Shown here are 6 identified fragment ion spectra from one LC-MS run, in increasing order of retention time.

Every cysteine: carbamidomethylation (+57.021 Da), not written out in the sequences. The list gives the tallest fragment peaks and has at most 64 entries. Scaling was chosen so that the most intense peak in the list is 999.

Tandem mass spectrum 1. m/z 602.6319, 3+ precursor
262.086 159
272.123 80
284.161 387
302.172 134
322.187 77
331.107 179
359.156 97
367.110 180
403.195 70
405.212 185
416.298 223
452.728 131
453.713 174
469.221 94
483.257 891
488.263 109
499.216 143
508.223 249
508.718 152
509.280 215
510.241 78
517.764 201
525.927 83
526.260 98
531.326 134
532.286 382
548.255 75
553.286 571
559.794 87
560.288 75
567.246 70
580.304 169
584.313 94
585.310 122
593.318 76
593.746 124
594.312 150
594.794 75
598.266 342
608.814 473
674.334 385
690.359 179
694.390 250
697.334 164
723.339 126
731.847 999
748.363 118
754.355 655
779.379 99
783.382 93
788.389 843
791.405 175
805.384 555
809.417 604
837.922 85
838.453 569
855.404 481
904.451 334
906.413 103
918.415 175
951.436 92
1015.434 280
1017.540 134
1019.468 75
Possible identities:
1. MVIN(deam)MGPSHPATHGTVR, probability 99%
Calculated monoisotopic mass: 1804.8713 Da
Precursor mass error: +1.4 ppm
Measured neutral mass: 1804.874 Da
Annotated peaks: 731.847: y_14²⁺; 788.389: y_15²⁺; 838.453: y_8; 608.814: y_12²⁺; 674.334: y_13²⁺; 580.304: y_11²⁺; 723.339: y_14-NH3²⁺; 488.263: y_9²⁺; 779.379: y_15-H2O²⁺; 526.260: y_15³⁺ isotope; 837.922: y_16²⁺; 525.927: y_15³⁺

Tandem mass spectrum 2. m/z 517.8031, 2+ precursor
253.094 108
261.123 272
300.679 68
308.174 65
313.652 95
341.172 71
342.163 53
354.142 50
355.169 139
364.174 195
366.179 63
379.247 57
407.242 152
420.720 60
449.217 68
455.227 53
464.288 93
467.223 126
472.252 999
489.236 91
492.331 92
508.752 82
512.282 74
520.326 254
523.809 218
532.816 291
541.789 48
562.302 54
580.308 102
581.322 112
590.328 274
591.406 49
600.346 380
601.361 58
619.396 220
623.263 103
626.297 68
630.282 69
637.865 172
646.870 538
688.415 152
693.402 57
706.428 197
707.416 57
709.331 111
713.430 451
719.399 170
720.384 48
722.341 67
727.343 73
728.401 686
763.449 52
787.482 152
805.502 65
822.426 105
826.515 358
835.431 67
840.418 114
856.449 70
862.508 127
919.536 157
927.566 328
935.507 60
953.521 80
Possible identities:
1. VLGHLVSVGGP, probability 90%
Calculated monoisotopic mass: 1033.5920 Da
Precursor mass error: -0.4 ppm
Measured neutral mass: 1033.592 Da
Annotated peaks: 520.326: b_5; 619.396: b_6; 706.428: b_7; 919.536: b_10; 787.482: b_8-H2O; 407.242: b_4; 688.415: b_7-H2O; 862.508: b_9; 492.331: a_5; 805.502: b_8; 379.247: a_4

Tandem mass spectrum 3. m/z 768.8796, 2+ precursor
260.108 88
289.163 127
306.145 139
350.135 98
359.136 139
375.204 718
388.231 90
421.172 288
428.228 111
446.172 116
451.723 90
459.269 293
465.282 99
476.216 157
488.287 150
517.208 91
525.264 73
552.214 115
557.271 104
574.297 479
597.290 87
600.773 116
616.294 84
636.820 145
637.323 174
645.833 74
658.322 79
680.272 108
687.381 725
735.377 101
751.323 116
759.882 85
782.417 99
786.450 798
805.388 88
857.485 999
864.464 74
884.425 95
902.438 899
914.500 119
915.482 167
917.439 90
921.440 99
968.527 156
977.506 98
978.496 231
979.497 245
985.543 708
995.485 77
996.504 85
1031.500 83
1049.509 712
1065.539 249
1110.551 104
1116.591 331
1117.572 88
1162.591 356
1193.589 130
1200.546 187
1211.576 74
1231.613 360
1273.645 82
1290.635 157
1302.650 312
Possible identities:
1. AYADMQAVIDAVNR, probability 99%
Calculated monoisotopic mass: 1535.7402 Da
Precursor mass error: +2.9 ppm
Measured neutral mass: 1535.745 Da
Annotated peaks: 857.485: y_8; 786.450: y_7; 687.381: y_6; 985.543: y_9; 574.297: y_5; 1231.613: y_11; 1116.591: y_10; 1302.650: y_12; 459.269: y_4; 421.172: b_4; 968.527: y_9-NH3; 306.145: b_3; 289.163: y_2; 446.172: internal-ADMQ; 552.214: b_5; 680.272: b_6; 557.271: y_5-NH3; 350.135: internal-YAD; 388.231: y_3; 260.108: internal-MQ; 759.882: precursor-H2O²⁺

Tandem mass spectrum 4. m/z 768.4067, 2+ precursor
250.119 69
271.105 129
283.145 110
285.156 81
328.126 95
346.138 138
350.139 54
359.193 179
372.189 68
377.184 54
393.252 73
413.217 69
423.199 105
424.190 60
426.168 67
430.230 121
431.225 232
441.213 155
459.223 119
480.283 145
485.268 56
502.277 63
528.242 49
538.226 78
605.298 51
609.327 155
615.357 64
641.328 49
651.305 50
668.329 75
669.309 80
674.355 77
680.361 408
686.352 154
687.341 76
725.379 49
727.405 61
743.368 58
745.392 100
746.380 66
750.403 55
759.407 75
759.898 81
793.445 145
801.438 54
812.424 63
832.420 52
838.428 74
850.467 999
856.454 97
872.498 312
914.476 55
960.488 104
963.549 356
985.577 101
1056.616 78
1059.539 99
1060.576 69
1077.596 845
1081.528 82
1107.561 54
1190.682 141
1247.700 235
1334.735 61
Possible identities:
1. GGSSGINLGIAESFVK, probability 99%
Calculated monoisotopic mass: 1534.7991 Da
Precursor mass error: -0.2 ppm
Measured neutral mass: 1534.799 Da
Annotated peaks: 850.467: y_8; 1077.596: y_10; 680.361: y_6; 963.549: y_9; 1247.700: y_12; 431.225: a_6; 441.213: b_6-H2O; 609.327: y_5; 686.352: b_8; 480.283: y_4; 793.445: y_7; 1190.682: y_11; 346.138: b_5; 271.105: b_4-H2O; 459.223: b_6; 856.454: b_10; 328.126: b_5-H2O; 285.156: internal-GIN; 759.898: precursor-NH3²⁺; 759.407: precursor-H2O²⁺; 668.329: b_8-H2O; 393.252: y_3; 1060.576: y_10-NH3; 372.189: internal-SGIN; 615.357: y_12-H2O²⁺; 1334.735: y_13; 743.368: b_9

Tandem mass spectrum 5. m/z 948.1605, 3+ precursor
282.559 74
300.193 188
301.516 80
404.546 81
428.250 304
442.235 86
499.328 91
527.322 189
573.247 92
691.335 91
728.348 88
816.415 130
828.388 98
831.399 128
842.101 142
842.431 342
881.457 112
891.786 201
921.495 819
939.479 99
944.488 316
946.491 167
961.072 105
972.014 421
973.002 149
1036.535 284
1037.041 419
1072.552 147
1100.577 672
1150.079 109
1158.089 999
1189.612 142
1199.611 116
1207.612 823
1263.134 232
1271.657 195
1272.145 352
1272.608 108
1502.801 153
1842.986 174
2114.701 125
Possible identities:
1. SIVQVDGAETPLEGSLTSLMARPAEAAK picked at isotope +1, probability 90%
Calculated monoisotopic mass: 2840.4590 Da
Measured neutral mass: 2841.460 Da (M+1 peak)
Annotated peaks: 1158.089: y_23²⁺; 1207.612: y_24²⁺; 921.495: y_18²⁺; 1100.577: y_22²⁺; 972.014: y_19²⁺; 1037.041: y_20²⁺ isotope; 944.488: y_9; 428.250: b_4; 1036.535: y_20²⁺; 1263.134: y_25-NH3²⁺; 1271.657: y_25²⁺; 527.322: b_5; 300.193: b_3; 1502.801: y_15; 816.415: y_16²⁺; 499.328: a_5

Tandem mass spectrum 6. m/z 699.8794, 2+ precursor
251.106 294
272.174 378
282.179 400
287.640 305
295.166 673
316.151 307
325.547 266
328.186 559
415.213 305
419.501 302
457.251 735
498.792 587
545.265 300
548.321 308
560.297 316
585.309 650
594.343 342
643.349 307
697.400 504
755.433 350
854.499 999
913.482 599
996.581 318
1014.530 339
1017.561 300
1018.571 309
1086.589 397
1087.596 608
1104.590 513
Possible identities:
1. AKDVLDLVYSLY, probability 85%
Calculated monoisotopic mass: 1397.7442 Da
Precursor mass error: +0.0 ppm
Measured neutral mass: 1397.744 Da
Annotated peaks: 854.499: b_8; 295.166: y_2; 328.186: internal-DVL; 1104.590: b_10; 1086.589: b_10-H2O; 755.433: b_7; 1018.571: b_9 isotope; 545.265: y_4; 1017.561: b_9

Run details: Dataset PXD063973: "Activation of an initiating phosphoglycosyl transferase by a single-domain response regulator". The material is from Myxococcus xanthus DK 1622. The sample: strain: DK1622 background; material: cells. The enzyme used for digestion was trypsin. Instrument and fragmentation method: Orbitrap Exploris 480, HCD.